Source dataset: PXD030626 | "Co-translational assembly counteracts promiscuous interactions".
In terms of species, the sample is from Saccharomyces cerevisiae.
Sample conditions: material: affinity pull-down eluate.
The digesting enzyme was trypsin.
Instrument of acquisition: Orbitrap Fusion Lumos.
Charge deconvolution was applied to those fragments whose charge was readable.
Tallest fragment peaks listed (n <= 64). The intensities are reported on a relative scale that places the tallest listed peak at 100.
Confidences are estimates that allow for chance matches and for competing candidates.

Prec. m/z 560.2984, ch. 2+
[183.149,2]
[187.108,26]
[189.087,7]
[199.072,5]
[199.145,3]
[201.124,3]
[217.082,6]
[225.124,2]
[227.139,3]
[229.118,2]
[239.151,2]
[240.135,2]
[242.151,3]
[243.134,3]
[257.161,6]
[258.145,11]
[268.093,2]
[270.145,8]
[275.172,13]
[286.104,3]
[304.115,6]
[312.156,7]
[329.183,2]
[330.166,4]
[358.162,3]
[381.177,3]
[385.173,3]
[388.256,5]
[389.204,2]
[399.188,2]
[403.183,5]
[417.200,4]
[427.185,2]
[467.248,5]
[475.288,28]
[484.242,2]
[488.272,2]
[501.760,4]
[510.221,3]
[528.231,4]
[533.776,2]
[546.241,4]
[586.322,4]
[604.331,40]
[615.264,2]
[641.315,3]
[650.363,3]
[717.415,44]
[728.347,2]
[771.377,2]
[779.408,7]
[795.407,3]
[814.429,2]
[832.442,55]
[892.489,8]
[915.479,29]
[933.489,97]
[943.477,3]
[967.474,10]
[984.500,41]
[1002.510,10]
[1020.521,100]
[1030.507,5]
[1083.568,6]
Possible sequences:
1. VSTDLESIQK, 99%
Molecular formula: C47H82N12O19; Precursor error: +0.3 ppm; Share of listed intensity explained: 80%; Bond coverage: 8 of 9; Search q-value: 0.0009; Termini: one end was not made by the enzyme
Peak labels:
[183.149,2] ?
[187.108,26] b2
[189.087,7] int(ST)
[199.072,5] int(TD-H2O)
[199.145,3] ?
[201.124,3] int(SI)
[217.082,6] int(TD)
[225.124,2] int(LE-H2O)
[227.139,3] ?
[229.118,2] int(DL)
[239.151,2] ?
[240.135,2] ?
[242.151,3] int(IQ)
[243.134,3] int(LE)
[257.161,6] y2-H2O
[258.145,11] y2-NH3
[268.093,2] ?
[270.145,8] b3-H2O
[275.172,13] y2
[286.104,3] int(STD-H2O)
[304.115,6] int(STD)
[312.156,7] int(TDL-H2O)
[329.183,2] int(SIQ)
[330.166,4] int(TDL)
[358.162,3] int(DLE)
[381.177,3] ?
[385.173,3] b4-H2O
[388.256,5] y3
[389.204,2] ?
[399.188,2] ?
[403.183,5] b4
[417.200,4] int(STDL)
[427.185,2] ?
[467.248,5] y8 2+
[475.288,28] y4
[484.242,2] ?
[488.272,2] ?
[501.760,4] y9-H2O 2+
[510.221,3] ?
[528.231,4] ?
[533.776,2] ?
[546.241,4] ?
[586.322,4] y5-H2O
[604.331,40] y5
[615.264,2] ?
[641.315,3] ?
[650.363,3] ?
[717.415,44] y6
[728.347,2] ?
[771.377,2] ?
[779.408,7] ?
[795.407,3] ?
[814.429,2] y7-H2O
[832.442,55] y7
[892.489,8] ?
[915.479,29] y8-H2O
[933.489,97] y8
[943.477,3] ?
[967.474,10] ?
[984.500,41] ?
[1002.510,10] y9-H2O
[1020.521,100] y9
[1030.507,5] ?
[1083.568,6] ?